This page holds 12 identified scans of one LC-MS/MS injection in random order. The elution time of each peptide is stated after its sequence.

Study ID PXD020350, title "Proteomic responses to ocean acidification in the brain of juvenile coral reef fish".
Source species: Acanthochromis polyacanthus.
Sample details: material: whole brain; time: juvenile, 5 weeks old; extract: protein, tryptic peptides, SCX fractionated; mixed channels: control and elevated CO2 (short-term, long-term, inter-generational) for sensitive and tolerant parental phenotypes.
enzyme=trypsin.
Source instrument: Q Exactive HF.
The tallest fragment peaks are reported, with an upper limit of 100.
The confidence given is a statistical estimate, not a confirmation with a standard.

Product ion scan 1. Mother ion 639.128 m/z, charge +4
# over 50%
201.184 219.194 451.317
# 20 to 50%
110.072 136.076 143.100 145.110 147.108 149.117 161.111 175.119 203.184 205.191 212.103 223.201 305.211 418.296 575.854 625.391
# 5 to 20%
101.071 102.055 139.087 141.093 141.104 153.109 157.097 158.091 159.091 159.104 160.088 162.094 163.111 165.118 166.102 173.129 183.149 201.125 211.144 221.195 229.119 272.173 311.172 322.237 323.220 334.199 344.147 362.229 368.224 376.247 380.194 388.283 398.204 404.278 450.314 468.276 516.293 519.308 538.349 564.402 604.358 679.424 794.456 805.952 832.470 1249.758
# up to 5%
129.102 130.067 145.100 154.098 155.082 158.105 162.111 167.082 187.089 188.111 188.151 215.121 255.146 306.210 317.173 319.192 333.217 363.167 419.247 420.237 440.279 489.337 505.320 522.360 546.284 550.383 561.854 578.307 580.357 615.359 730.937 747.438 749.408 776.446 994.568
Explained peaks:
y1 +K[+304.2054] 451.32
y2 +L 564.40
y3 +D 679.42
y4 +D 794.46
y6 +SI 994.57
b4²⁺ 519.31
b5²⁺ +L 575.85
b6 +V 1249.76
b6²⁺ 625.39
b8²⁺ +PN 730.94
y4-H2O 776.45
intact tag 305.21
Likeliest peptide: [+304.2054]-K[+304.2054]DNALVPNVSIDDLK[+304.2054]
Posterior probability: 0.98
Alternative assignments: n/a
tR = 27.2 min

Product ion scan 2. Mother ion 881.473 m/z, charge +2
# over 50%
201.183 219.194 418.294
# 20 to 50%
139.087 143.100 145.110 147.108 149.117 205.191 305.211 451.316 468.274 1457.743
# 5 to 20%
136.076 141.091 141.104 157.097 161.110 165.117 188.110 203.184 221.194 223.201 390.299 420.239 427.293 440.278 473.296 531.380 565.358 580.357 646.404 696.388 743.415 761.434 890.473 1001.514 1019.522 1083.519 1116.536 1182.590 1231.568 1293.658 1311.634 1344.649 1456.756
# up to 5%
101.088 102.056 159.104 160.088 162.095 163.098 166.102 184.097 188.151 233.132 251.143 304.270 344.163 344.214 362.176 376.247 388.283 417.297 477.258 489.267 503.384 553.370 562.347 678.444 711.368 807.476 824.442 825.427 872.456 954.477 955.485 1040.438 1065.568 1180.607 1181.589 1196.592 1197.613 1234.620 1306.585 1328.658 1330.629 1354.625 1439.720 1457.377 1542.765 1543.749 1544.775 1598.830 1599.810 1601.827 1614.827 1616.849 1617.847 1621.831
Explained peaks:
y1 +K[+304.2054] 451.32
y2 +E 580.36
y3 +Y 743.42
y4 +E 872.46
y5 +E 1001.51
y6 +D 1116.54
y7 +D 1231.57
y8 +I 1344.65
b1 +[+304.2054]-I 418.29
b2 +I 531.38
b3 +D 646.40
b4 +D 761.43
b5 +E 890.47
b6 +E 1019.52
b7 +Y 1182.59
b8 +E 1311.63
y2-H2O 562.35
a1 390.30
a2 503.38
imm E 102.06
imm Y 136.08
intact tag 305.21
Likeliest peptide: [+304.2054]-IIDDEEYEK[+304.2054]
Posterior probability: 0.99
Alternative assignments: n/a
tR = 21.9 min

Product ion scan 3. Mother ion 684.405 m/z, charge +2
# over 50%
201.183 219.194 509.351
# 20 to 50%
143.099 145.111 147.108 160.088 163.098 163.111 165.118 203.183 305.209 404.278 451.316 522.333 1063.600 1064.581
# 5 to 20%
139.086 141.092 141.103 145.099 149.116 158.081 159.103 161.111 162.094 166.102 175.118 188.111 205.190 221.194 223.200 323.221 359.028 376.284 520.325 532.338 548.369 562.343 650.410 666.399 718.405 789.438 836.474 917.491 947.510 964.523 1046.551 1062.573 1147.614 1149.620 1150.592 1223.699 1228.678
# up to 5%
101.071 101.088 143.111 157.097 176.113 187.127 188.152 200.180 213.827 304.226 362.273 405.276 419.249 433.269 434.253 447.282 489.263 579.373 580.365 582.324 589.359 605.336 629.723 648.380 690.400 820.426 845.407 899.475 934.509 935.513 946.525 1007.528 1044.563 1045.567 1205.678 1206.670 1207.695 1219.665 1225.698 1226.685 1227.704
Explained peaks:
y1 +K[+304.2054] 451.32
y2 +Q 579.37
y3 +A 650.41
y5 +GE 836.47
y6 +Q 964.52
b1 +[+304.2054]-V 404.28
b2 +Q 532.34
b3 +G 589.36
b4 +E 718.41
b5 +A 789.44
b6 +Q 917.49
y2-NH3 562.34
y6-H2O 946.53
y6-NH3 947.51
a1 376.28
imm Q 101.07
intact tag 305.21
Likeliest peptide: [+304.2054]-VQGEAQK[+304.2054]
Posterior probability: 0.99
Alternative assignments: n/a
tR = 9.9 min

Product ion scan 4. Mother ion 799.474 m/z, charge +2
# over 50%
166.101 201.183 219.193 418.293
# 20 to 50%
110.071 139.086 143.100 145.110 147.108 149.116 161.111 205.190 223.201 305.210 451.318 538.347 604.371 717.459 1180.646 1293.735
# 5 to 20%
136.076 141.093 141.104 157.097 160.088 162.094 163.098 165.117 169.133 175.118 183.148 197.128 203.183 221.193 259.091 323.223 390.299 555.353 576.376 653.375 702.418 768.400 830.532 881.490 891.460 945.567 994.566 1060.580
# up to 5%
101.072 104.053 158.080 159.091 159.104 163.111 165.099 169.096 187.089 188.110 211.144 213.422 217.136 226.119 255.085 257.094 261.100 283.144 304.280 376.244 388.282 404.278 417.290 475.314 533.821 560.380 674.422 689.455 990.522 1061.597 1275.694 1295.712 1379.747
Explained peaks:
y1 +K[+304.2054] 451.32
y2 +S 538.35
y3 +D 653.38
y4 +D 768.40
y5 +L 881.49
y6 +L 994.57
y7 +W 1180.65
b1 +[+304.2054]-L 418.29
b2 +W 604.37
b3 +L 717.46
b4 +L 830.53
b5 +D 945.57
b6 +D 1060.58
a1 390.30
a2 576.38
a3 689.46
imm W 159.09
intact tag 305.21
Likeliest peptide: [+304.2054]-LWLLDDSK[+304.2054]
Posterior probability: 0.99
Alternative assignments: n/a
tR = 33.2 min

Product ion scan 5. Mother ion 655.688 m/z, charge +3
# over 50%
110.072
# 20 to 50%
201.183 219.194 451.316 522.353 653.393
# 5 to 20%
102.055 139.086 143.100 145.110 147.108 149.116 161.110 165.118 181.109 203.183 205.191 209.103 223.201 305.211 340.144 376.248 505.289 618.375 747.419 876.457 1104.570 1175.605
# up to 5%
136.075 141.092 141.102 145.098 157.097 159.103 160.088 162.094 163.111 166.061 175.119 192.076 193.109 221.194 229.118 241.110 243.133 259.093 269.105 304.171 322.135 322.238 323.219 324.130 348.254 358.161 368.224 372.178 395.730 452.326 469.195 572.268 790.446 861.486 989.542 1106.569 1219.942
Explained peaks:
y1 +K[+304.2054] 451.32
y2 +A 522.35
y3 +M 653.39
y4 +H 790.45
y4²⁺ 395.73
y5 +A 861.49
b1 +[+304.2054]-A 376.25
b2 +E 505.29
b3 +L 618.38
b4 +E 747.42
b5 +E 876.46
b6 +L 989.54
b7 +D 1104.57
b8 +A 1175.61
a1 348.25
AH-CO internal 181.11
AH internal 209.10
LD internal 229.12
HM-CO internal 241.11
EL internal 243.13
EE internal 259.09
HM internal 269.11
DAH internal 324.13
AHM internal 340.14
ELD internal 358.16
ELE internal 372.18
imm E 102.06
imm H 110.07
intact tag 305.21
Likeliest peptide: [+304.2054]-AELEELDAHMAK[+304.2054]
Posterior probability: 0.99
Alternative assignments: n/a
tR = 22.7 min

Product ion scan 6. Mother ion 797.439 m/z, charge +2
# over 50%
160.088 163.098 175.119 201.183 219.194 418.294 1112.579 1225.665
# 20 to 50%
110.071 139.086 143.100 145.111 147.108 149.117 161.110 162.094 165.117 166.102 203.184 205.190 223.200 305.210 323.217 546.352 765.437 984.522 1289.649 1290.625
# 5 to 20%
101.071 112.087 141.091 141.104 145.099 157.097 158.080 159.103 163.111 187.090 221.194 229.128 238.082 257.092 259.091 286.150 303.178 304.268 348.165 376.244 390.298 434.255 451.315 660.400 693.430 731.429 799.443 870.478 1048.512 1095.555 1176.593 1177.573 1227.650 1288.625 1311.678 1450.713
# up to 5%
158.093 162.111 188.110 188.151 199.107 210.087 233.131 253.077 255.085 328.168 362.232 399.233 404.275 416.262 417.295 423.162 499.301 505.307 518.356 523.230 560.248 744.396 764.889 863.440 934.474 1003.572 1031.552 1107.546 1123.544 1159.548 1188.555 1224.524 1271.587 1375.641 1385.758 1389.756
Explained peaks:
y1 +R 175.12
y2 +Q 303.18
y3 +I 416.26
y8 863.44
y9 +A 934.47
y10 +N 1048.51
y11 +Q 1176.59
b1 +[+304.2054]-I 418.29
b2 +Q 546.35
b3 +N 660.40
b4 +A 731.43
y1-NH3 158.09
y2-NH3 286.15
y3-NH3 399.23
y4-CH4SO 499.30
y8-CH4SO 799.44
y9-CH4SO 870.48
y10-CH4SO 984.52
y11-CH4SO 1112.58
y11-NH3 1159.55
a1 390.30
a2 518.36
prec-CH4SO²⁺ 765.44
imm Q 101.07
imm R-NH3 112.09
Likeliest peptide: [+304.2054]-IQNAGGSVM[+15.9949]IQR
Posterior probability: 0.99
Alternative assignments: n/a
tR = 17.2 min

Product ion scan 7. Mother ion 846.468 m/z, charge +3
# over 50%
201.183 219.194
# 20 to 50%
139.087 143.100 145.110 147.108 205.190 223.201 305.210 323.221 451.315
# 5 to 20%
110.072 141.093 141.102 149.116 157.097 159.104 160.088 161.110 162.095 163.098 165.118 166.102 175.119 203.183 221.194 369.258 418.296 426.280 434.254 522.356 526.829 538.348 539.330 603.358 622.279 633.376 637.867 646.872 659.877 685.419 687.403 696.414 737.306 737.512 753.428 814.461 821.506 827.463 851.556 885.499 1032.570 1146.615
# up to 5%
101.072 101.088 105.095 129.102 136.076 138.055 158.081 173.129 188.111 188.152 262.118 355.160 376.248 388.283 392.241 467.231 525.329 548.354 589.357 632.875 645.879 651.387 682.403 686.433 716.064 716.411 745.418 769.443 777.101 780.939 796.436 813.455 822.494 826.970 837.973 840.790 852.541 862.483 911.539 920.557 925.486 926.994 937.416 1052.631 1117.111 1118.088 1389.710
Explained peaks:
y1 +K[+304.2054] 451.32
y2 +S 538.35
y3 +F 685.42
y4 +E 814.46
y5 +A 885.50
y6 +F 1032.57
y7 +N 1146.62
b1 +[+304.2054]-K[+304.2054] 737.51
b1²⁺ 369.26
b2 +N 851.56
b2²⁺ 426.28
b4²⁺ +PE 539.33
b5²⁺ +Q 603.36
b6²⁺ +S 646.87
b7²⁺ +V 696.41
b8²⁺ +N 753.43
b9²⁺ +F 826.97
b10²⁺ +A 862.48
b11²⁺ +E 926.99
y5-H2O²⁺ 434.25
b6-H2O²⁺ 637.87
b7-H2O²⁺ 687.40
prec-NH3³⁺ 840.79
PEQ internal 355.16
imm Q 101.07
intact tag 305.21
Likeliest peptide: [+304.2054]-K[+304.2054]NPEQSVNFAEFSK[+304.2054]
Posterior probability: 0.90
Alternative assignments: n/a
tR = 22.0 min

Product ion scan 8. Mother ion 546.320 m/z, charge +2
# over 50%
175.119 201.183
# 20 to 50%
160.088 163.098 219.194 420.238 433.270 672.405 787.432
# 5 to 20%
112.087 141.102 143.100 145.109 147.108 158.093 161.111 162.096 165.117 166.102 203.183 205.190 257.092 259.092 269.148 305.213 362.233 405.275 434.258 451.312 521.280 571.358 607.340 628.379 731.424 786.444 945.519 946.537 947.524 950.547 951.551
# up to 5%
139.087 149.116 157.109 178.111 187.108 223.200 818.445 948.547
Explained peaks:
y1 +R 175.12
y5 571.36
y6 +T 672.41
b1 +[+304.2054]-D 420.24
b2 +T 521.28
b4 +PL 731.42
b5 +S 818.45
y1-H2O 157.11
y1-NH3 158.09
imm R-NH3 112.09
intact tag 305.21
Likeliest peptide: [+304.2054]-DTPLSVR
Posterior probability: 0.98
Alternative assignments: n/a
tR = 14.8 min

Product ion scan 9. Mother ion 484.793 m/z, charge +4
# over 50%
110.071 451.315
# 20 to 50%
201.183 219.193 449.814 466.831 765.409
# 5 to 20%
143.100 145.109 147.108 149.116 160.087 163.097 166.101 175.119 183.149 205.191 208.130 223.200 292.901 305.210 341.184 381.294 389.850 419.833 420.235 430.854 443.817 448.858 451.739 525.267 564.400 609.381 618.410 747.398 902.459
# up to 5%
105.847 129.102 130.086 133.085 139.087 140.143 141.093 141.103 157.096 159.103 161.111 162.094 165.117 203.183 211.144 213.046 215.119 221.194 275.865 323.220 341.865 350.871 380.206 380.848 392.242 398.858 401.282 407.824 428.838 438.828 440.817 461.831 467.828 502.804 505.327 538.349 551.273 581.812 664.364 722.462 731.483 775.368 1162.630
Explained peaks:
y1 +K[+304.2054] 451.32
y2 +I 564.40
b1 +[+304.2054]-D 420.24
b2 +M 551.27
b3 +L 664.36
b4 +T 765.41
b5 +H 902.46
b5²⁺ 451.74
b6²⁺ +F 525.27
b7 +L 1162.63
b7²⁺ 581.81
b4-H2O 747.40
a1 392.24
imm H 110.07
intact tag 305.21
Likeliest peptide: [+304.2054]-DMLTHFLPLIK[+304.2054]
Posterior probability: 0.99
Alternative assignments: n/a
tR = 35.4 min

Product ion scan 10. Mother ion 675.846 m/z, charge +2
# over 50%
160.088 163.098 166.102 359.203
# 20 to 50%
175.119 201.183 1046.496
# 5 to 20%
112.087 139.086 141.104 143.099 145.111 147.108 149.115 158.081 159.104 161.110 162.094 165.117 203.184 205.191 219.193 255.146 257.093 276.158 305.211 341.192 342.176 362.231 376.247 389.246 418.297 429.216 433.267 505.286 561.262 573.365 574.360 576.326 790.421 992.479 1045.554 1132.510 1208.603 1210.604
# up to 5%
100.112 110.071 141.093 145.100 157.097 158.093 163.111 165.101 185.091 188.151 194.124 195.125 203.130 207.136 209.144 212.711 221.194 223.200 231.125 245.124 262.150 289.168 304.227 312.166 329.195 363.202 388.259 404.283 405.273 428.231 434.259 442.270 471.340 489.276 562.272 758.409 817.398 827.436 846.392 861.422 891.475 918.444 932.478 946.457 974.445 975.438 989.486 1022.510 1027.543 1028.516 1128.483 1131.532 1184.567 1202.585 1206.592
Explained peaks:
y1 +R 175.12
y2 +S 262.15
y3 +P 359.20
y5 +SD 561.26
y8 +AVD 846.39
y9 +E 975.44
b1 +[+304.2054]-A 376.25
b2 +E 505.29
b3 +A 576.33
b5 +VD 790.42
b7 +SD 992.48
y1-NH3 158.09
y2-NH3 245.12
y3-H2O 341.19
y3-NH3 342.18
imm R-NH3 112.09
intact tag 305.21
Likeliest peptide: [+304.2054]-AEAVDSDPSR
Posterior probability: 0.99
Alternative assignments: n/a
tR = 11.2 min

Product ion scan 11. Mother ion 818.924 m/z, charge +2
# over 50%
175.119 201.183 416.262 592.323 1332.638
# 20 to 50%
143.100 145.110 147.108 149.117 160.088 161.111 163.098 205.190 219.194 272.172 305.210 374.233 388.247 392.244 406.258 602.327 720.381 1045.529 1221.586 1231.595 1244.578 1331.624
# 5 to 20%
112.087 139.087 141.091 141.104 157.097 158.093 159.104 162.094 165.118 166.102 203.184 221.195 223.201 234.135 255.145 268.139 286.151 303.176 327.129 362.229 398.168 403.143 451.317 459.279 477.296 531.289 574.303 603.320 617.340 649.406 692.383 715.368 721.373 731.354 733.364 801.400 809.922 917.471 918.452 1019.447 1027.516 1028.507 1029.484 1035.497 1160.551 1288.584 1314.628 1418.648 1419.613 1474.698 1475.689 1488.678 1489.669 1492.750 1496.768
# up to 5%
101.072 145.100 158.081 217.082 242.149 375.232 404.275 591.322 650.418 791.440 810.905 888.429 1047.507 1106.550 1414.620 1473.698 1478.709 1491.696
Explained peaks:
y1 +R 175.12
y2 +Q 303.18
y3 +I 416.26
y4 +D 531.29
y5 +A 602.33
y6 +E 731.35
y8 +VS 917.47
y9 +Q 1045.53
y10 +D 1160.55
y11 +A 1231.60
b1 +[+304.2054]-T 406.26
b2 +A 477.30
b3 +D 592.32
b4 +Q 720.38
b8 1106.55
b9 +D 1221.59
y1-NH3 158.09
y2-NH3 286.15
y9-H2O 1027.52
y9-NH3 1028.51
b2-H2O 459.28
b3-H2O 574.30
a4 692.38
prec-H2O²⁺ 809.92
SEAD internal 403.14
imm Q 101.07
imm R-NH3 112.09
intact tag 305.21
Likeliest peptide: [+304.2054]-TADQVSEADIQR
Posterior probability: 0.99
Alternative assignments: n/a
tR = 15.5 min

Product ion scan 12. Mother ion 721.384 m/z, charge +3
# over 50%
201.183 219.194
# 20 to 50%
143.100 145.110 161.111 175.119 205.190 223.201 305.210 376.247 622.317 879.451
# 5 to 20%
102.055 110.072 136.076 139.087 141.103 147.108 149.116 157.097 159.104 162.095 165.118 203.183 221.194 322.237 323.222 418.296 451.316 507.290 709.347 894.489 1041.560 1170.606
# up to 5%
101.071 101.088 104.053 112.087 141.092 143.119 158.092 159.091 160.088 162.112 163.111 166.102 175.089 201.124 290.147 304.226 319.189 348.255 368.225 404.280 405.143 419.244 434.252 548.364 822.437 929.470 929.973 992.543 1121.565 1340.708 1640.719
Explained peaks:
y1 +R 175.12
y2 +D 290.15
y4²⁺ +DK[+304.2054] 419.24
y5 +G 894.49
y6 +F 1041.56
y7 +E 1170.61
y9 +GI 1340.71
b1 +[+304.2054]-A 376.25
b2 +M 507.29
b3 +D 622.32
b4 +S 709.35
b5 +L 822.44
b6 +G 879.45
b7 +I 992.54
b8 +E 1121.57
y1-NH3 158.09
a1 348.26
imm E 102.06
imm M 104.05
imm R-NH3 112.09
Likeliest peptide: [+304.2054]-AMDSLGIEFGDK[+304.2054]DR
Posterior probability: 0.99
Alternative assignments: n/a
tR = 26.4 min